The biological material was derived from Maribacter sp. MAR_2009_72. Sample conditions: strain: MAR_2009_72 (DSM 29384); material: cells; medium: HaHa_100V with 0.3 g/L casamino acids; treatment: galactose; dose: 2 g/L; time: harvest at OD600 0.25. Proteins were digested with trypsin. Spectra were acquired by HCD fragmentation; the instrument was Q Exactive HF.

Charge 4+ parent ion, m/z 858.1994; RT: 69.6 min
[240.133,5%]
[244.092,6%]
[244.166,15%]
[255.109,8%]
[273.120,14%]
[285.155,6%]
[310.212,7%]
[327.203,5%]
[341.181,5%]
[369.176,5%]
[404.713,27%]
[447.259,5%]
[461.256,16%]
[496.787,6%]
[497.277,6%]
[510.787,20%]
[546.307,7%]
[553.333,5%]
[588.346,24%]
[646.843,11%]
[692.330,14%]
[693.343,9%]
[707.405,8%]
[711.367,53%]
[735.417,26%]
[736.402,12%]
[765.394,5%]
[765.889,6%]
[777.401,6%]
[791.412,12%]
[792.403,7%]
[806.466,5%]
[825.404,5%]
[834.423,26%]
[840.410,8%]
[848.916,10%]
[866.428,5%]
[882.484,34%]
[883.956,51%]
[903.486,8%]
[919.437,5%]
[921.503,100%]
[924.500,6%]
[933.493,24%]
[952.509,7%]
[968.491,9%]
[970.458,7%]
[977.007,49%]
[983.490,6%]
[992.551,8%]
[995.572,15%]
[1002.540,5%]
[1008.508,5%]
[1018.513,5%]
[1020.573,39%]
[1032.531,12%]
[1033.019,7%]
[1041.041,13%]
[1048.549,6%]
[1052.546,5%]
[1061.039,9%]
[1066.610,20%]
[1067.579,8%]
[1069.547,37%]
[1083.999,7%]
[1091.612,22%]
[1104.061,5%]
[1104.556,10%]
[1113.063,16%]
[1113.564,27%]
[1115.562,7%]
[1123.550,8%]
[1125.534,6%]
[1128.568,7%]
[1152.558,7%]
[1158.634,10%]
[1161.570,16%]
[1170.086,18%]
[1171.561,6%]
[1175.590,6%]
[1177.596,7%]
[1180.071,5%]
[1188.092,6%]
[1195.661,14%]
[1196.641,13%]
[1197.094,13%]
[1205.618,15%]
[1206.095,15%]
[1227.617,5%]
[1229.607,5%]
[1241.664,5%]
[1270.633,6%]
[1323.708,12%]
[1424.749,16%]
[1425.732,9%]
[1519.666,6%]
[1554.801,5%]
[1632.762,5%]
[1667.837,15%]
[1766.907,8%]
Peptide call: DGPVKDVPLVANSGQSVVNETQEALFFTSRPK [99%]
PTMs: none
Mass error: +3.2 ppm
Share of listed intensity explained: 69%
Cleavages seen: 23 of 31
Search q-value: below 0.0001
Measured neutral mass: 3428.768 Da
Order not fixed by the main ion series: D1-V4, D6-V7, Q22-E23, T28-R30, P31-K32
Ion assignments:
ion	m/z
b5-H2O++	240.133
NE internal	244.092
y2+	244.166
ANS-H2O internal	255.109
ANS internal	273.120
VAN internal	285.155
VPL internal	310.212
a4+	341.181
b4+	369.176
b8++	404.713
b9++	461.256
b5+	497.277
b10++	510.787
b11++	546.307
y5+	588.346
b13++	646.843
b7+	711.367
y6+	735.417
y13++	777.401
y14++	834.423
y7+	882.484
y15++	883.956
b9-H2O+	903.486
b9+	921.503
y16++	933.493
y17-NH3++	968.491
y17++	977.007
y8+	995.572
b10+	1020.573
y18-NH3++	1032.531
y18++	1041.041
y19-NH3++	1061.039
y9+	1066.610
y19++	1069.547
b11+	1091.612
y20-H2O++	1104.061
y20-NH3++	1104.556
y20++	1113.063
y20++ M+1	1113.564
y21-NH3++	1161.570
y21++	1170.086
y22-NH3++	1197.094
y11+	1323.708
y12+	1424.749
y14+	1667.837
y15+	1766.907